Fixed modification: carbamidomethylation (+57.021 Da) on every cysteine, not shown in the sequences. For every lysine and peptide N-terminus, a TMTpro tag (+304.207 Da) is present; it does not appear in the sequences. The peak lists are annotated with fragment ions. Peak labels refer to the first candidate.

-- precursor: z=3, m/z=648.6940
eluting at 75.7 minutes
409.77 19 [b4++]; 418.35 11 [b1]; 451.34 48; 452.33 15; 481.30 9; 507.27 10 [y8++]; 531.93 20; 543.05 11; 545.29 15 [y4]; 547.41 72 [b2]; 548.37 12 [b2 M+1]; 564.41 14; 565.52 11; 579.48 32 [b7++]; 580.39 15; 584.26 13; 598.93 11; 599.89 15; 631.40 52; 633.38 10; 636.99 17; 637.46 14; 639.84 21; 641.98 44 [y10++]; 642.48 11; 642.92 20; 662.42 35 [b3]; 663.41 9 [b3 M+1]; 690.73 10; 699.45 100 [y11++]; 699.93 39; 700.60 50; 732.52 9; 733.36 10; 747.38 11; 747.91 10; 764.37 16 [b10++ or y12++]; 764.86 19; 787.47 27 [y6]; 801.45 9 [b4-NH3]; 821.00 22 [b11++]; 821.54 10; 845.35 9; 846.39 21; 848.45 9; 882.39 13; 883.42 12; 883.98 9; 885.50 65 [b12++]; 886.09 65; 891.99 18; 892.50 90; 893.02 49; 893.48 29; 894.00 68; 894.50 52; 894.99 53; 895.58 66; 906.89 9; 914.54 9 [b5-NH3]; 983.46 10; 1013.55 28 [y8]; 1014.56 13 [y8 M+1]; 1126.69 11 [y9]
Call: IEDRLPELEQLER
Estimated confidence: 99%
PTMs: only the fixed ones
Chemical formula: C78[13C]7H143N21[15N]2O28
Error: -2.4 ppm
Backbone bonds with an ion: 9 of 12
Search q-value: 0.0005
Precursor neutral mass: 1943.060 Da
Order not fixed by the main ion series: P6-E7, L8-E9, Q10-L11

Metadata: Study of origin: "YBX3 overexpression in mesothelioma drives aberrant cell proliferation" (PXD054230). Source organism: Homo sapiens. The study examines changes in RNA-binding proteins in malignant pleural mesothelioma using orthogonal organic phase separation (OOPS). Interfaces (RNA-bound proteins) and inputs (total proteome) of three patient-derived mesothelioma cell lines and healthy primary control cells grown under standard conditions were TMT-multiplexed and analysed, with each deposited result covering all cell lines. Recorded for this sample: material: cultured cells; mixed conditions: mesothelioma patient-derived cell lines 7T, 8T, 13T and healthy primary control cells. Proteolytic enzyme: trypsin. The measurements used Orbitrap Fusion Lumos as the mass spectrometer and CID for fragmentation. Low-resolution MS/MS; allow 0.5 m/z on fragment masses.